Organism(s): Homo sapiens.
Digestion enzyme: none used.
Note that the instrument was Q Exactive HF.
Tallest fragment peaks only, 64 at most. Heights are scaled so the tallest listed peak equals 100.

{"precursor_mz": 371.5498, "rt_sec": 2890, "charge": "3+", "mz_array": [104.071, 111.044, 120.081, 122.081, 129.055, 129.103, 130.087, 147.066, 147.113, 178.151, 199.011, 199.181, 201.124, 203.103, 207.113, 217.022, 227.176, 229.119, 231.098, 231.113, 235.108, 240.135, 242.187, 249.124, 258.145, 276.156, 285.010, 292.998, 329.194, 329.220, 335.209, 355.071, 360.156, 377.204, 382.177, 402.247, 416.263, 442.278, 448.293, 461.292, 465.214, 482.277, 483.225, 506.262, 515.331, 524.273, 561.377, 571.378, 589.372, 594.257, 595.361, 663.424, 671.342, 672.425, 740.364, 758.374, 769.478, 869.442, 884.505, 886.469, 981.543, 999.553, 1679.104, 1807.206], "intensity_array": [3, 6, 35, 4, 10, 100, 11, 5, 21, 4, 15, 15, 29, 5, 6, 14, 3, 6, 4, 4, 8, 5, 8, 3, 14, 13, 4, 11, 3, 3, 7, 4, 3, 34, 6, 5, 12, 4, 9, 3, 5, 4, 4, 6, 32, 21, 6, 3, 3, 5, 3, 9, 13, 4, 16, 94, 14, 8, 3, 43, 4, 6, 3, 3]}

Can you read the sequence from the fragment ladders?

The precursor ion (m/z 371.5498, charge 3+) has a neutral mass of 1111.628 Da.

Stepping through the y ions from the C-terminus, beginning from water plus a proton (19.018):
y1 147.113: +128.095 = K
y2 276.156: +129.043 = E
y3 377.204: +101.048 = T
y4 524.273: +147.069 = F
y5 671.342: +147.069 = F
y6 758.374: +87.032 = S
y7 886.469: +128.095 = K
y8 999.553: +113.084 = L/I
From the last y ion to the whole peptide (MH+): 113.08 = L/I

The b-ion series, read from the N-terminus, with a start of 1.007 (one proton):
b2 227.176: +226.169 = a mass that would fit L/I + L/I
b(n) 589.372: +362.196 = an unassigned stretch

The sequence assigned to this spectrum is LLKSFFTEK, and its computed mass is 1111.628 Da. The steps do not tell L from I, so the letters chosen there are not shown by the ladders.

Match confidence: very high
Assignments: 120.081: imm. F, 129.103: y1-H2O, 130.087: y1-NH3, 147.113: y1, 199.181: a2, 203.103: TE-CO internal, 207.113: SF-CO internal, 227.176: b2, 231.098: TE internal, 231.113: FT-H2O internal, 235.108: SF internal, 242.187: LK internal, 249.124: FT internal, 258.145: y2-H2O, 276.156: y2, 329.220: LKS internal, 377.204: y3, 382.177: SFF internal, 483.225: SFFT internal, 506.262: y4-H2O, 524.273: y4, 561.377: a5, 589.372: b5, 671.342: y5, 740.364: y6-H2O, 758.374: y6, 869.442: y7-NH3, 886.469: y7, 981.543: y8-H2O, 999.553: y8